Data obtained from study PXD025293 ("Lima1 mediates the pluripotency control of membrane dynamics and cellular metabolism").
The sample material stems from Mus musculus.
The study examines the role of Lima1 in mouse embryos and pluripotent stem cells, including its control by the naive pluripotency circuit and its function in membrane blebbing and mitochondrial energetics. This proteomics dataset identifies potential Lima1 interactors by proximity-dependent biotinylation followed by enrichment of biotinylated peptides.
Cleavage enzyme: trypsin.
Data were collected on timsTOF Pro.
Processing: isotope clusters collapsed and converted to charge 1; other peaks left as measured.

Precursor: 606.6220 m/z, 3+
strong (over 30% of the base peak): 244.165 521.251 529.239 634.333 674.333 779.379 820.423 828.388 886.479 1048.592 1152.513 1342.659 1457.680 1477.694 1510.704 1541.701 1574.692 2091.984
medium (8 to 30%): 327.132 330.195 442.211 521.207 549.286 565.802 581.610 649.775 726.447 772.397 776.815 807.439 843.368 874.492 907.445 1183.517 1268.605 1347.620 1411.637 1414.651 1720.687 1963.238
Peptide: YLM[+15.9949]DEGAHLHIYDPK (0.90)
Modified residues: oxidation on M3; Chemical formula: C82H120N20O25S; Error: -0.7 ppm; Intensity explained: 26%; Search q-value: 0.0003; Order not fixed by the main ion series: Y1-L2, M3-L9, I11-D13, P14-K15
Fragment assignments: 244.165 is y2+ +PK | 772.397 is y6+ | 1541.701 is y13+ | 1183.517 is b10+ | 1574.692 is b13+ +IYD | 1477.694 is y13-CH4SO+ | 521.207 is b4-H2O+ | 529.239 is internal HIYD